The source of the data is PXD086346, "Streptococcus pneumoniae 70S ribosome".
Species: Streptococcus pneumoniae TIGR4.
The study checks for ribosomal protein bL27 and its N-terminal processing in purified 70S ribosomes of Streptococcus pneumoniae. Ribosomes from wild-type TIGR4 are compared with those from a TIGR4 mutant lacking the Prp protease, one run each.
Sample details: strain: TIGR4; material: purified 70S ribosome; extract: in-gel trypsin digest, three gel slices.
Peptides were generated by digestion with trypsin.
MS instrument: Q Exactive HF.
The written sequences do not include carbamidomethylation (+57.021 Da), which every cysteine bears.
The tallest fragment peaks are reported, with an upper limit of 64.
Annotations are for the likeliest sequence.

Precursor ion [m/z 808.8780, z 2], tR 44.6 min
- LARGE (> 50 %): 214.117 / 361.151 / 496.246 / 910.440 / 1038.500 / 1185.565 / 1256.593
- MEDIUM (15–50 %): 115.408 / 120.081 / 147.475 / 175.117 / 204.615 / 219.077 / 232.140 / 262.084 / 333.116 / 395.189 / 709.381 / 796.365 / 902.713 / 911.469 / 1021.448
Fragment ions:
- 175.117: y1
- 232.140: y2
- 496.246: y4
- 910.440: y8
- 1038.500: y9
- 1185.565: y10
- 1256.593: y11
- 214.117: b2
- 361.151: b3
- 1021.448: y9-NH3
- 219.077: int(M(+15.99)A)
- 262.084: int(NM(+15.99))
- 120.081: Imm-F
Putative peptide: VNM(+15.99)AFQNSNVTYGR - almost certain
Molecular formula: C68H105N21O23S | Calculated monoisotopic mass: 1615.7413 Da | Intensity explained: 75% | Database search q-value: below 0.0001 | From protein: P-type Ca(2+) transporter (SP_1551, A0A0H2UQU8) | Organism: Streptococcus pneumoniae | Precursor neutral mass: 1615.741 Da | Residues whose order the peaks leave open: V1-N2, N7-V10, T11-Y12